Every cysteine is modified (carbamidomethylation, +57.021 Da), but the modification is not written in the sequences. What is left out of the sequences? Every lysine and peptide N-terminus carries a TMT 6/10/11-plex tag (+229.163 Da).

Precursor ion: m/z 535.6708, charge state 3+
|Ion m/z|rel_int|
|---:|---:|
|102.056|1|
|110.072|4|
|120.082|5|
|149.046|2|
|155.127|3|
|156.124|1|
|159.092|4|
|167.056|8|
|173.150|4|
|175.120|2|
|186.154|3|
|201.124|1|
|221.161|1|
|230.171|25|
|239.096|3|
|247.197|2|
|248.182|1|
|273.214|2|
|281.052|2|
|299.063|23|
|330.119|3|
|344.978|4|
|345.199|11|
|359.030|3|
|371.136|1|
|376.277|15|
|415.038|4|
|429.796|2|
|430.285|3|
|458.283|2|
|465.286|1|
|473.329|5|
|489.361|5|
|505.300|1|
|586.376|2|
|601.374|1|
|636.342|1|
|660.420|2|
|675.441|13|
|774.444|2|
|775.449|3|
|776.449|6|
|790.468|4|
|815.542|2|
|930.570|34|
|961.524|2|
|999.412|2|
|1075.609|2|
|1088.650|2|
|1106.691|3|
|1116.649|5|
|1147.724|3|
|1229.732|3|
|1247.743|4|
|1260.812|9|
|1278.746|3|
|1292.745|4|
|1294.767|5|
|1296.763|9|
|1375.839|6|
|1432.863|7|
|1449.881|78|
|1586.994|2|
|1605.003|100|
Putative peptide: DIKDWLK - 0.99
Modifications: only the fixed ones; Molecular formula: C67[13C]12H128N13[15N]3O18; Source protein: Polyribonucleotide nucleotidyltransferase (pnp, Q0KCT4); Protein positions: 663-669; Species: Cupriavidus necator
Fragment annotation:
- 159.09: immonium W
- 230.17: whole tag
- 345.20: b1
- 376.28: y1
- 430.29: a2
- 458.28: b2
- 489.36: y2
- 586.38: internal-IKD
- 675.44: y3
- 790.47: y4
- 815.54: b3
- 930.57: b4
- 1088.65: a5
- 1116.65: b5
- 1147.72: y5
- 1229.73: b6
- 1260.81: y6
- 1605.00: parent

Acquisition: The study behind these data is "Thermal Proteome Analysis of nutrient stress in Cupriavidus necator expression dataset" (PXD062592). The sample derives from Cupriavidus necator H16. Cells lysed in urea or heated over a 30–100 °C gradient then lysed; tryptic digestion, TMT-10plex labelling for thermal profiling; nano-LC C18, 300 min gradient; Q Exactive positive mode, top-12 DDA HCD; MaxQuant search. Sample details: strain: H16; material: cells. Proteins were proteolysed with trypsin. Acquisition instrument: Q Exactive. Fragment peaks have been charge-reduced to 1+ wherever their charge could be determined.